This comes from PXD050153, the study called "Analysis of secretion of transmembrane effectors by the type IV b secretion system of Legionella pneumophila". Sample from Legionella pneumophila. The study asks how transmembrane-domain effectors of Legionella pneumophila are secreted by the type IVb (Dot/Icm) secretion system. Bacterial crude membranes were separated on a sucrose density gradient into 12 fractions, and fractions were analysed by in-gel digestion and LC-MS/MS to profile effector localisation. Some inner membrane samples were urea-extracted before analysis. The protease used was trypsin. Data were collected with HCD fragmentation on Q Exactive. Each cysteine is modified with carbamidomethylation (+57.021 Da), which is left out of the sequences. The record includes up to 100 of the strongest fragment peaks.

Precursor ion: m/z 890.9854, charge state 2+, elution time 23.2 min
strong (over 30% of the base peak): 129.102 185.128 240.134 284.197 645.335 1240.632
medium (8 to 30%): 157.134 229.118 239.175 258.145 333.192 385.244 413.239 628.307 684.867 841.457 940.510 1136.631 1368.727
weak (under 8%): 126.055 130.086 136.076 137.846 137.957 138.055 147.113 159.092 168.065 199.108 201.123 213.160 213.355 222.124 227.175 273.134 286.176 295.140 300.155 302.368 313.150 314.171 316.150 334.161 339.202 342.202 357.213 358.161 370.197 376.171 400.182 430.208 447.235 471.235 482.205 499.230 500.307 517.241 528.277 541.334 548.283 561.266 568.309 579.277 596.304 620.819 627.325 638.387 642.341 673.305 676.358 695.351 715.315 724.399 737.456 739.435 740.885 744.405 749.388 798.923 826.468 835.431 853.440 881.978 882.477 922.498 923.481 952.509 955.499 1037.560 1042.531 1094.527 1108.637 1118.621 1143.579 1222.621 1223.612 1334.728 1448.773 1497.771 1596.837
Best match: ALVEKPTSNPVPTNWK, probability 0.99
Molecular formula: C81H129N21O24
Precursor error: +2.4 ppm
Matched intensity: 87%
Cleavages seen: 14 of 15
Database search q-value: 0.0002
Cleavage: one end was not made by the enzyme
Order taken from the database: A1-L2
Annotation:
y1-18: 129.102
y1-17: 130.086
y1: 147.113
a2: 157.134
imm. W: 159.092
b2: 185.128
int. PT: 199.108
int. VE-28: 201.123
int. LV: 213.160
int. VE: 229.118
int. EK-18: 240.134
int. EK: 258.145
b3: 284.197
int. PTN-18: 295.140
int. PTN: 313.150
y2: 333.192
int. VEK-18: 339.202
int. LVE: 342.202
int. VEK: 357.213
a4: 385.244
int. PTSN: 400.182
b4: 413.239
y3-17: 430.208
y3: 447.235
int. PTNW: 499.230
b5: 541.334
y4: 548.283
int. PTSNPV: 596.304
y11^2: 620.819
y5-18: 627.325
y5-17: 628.307
b6: 638.387
y5: 645.335
y12-17^2: 676.358
y12^2: 684.867
int. PVPTNW: 695.351
b7: 739.435
y6: 744.405
y13^2: 749.388
y14^2: 798.923
b8: 826.468
y7: 841.457
precursor-18^2: 881.978
precursor-17^2: 882.477
b9-18: 922.498
b9-17: 923.481
b9: 940.510
y8: 955.499
b10: 1037.560
y9: 1042.531
a11: 1108.637
b11-18: 1118.621
b11: 1136.631
y10: 1143.579
y11-18: 1222.621
y11-17: 1223.612
y11: 1240.632
b13: 1334.728
y12: 1368.727
b14: 1448.773
y13: 1497.771
y14: 1596.837